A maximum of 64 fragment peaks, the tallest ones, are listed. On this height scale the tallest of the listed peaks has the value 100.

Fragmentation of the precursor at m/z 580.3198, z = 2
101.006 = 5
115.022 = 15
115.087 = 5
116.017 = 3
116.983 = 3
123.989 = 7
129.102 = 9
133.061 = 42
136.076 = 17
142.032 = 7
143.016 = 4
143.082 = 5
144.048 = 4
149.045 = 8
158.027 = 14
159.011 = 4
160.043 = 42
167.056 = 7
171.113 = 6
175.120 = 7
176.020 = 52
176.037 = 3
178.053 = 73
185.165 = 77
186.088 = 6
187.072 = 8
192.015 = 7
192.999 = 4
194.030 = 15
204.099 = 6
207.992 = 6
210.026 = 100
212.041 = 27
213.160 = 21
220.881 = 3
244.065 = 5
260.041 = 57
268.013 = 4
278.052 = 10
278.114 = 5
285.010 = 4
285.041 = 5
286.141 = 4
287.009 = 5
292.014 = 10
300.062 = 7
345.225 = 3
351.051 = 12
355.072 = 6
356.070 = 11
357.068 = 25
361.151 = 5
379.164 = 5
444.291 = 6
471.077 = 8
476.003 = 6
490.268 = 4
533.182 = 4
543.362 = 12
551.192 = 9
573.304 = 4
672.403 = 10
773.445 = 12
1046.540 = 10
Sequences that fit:
#1 LGDTTEVVVAR: 90%
Chemical formula: C49H86N14O18
Calculated mass: 1158.6245 Da
Bond coverage: 9 of 10
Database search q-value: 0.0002
Observed mass: 1158.625 Da
Residues the ladder does not order: V9-A10
Identified fragments:
m/z 175.12: y1+
m/z 345.23: y3+
m/z 444.29: y4+
m/z 543.36: y5+
m/z 672.40: y6+
m/z 773.45: y7+
m/z 1046.54: y10+
m/z 171.11: b2+
m/z 286.14: b3+

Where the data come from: Proteolysis: trypsin. Which instrument? Orbitrap Fusion. Fragment peaks have been charge-reduced to 1+ wherever their charge could be determined.